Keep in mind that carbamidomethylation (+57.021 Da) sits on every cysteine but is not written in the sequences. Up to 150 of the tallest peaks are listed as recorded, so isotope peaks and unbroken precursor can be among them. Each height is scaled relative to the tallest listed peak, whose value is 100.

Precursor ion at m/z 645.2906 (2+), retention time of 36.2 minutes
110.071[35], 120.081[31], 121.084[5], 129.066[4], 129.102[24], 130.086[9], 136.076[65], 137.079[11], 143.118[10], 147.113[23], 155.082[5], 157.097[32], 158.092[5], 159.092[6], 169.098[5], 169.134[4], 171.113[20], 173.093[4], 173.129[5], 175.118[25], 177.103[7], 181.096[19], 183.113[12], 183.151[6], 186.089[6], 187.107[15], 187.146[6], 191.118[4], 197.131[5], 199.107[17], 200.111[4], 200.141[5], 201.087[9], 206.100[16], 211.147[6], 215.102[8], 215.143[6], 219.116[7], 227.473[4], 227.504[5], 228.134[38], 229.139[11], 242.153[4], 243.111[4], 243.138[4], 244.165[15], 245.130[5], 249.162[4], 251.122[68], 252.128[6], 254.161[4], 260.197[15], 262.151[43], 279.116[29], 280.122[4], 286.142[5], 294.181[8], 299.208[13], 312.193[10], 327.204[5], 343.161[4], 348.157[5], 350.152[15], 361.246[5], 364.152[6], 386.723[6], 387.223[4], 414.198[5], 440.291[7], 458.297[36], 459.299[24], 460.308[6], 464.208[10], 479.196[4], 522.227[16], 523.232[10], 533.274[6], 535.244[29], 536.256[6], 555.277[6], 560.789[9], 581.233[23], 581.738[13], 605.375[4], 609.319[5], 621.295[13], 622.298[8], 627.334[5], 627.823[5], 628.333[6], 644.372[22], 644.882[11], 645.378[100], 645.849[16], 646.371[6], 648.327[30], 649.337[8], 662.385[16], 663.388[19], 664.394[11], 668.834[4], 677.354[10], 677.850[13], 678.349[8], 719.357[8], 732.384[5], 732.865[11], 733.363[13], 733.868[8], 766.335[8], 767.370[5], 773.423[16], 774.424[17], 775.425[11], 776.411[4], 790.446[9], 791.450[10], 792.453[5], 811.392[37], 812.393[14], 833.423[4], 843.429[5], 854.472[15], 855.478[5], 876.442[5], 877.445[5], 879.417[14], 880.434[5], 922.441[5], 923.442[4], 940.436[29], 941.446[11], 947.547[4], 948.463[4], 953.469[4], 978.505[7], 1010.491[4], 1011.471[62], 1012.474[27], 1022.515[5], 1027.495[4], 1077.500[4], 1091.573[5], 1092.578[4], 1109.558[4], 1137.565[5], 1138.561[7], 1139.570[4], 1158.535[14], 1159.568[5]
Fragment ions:
ion	m/z
F immonium	120.081
F immonium isotope	121.084
Y immonium	136.076
Y immonium isotope	137.079
y1-NH3	158.092
y1	175.118
a2	251.122
y2	262.151
b2	279.116
b2 isotope	280.122
internal FAE	348.157
b3	350.152
internal AEY	364.152
y4	464.208
b4	479.196
y5	535.244
y6	648.327
y7	811.392
y7 isotope	812.393
y8	940.436
y8 isotope	941.446
y9	1011.471
y9 isotope	1012.474
y10	1158.535
Assignment: MFAEYLASDSR (confident)
Modifications: none; Share of listed intensity explained: 32%; Bonds covered: 9 of 10; From protein: Coatomer subunit epsilon (COPE, Q28104); Species: Bos taurus; Precursor neutral mass: 1288.567 Da

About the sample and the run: Taxon: Bos taurus. Recorded for this sample: strain: Holstein; material: rumen epithelium. Digestion of the proteins employed trypsin. The spectra come from Q Exactive HF, and fragmentation was by HCD.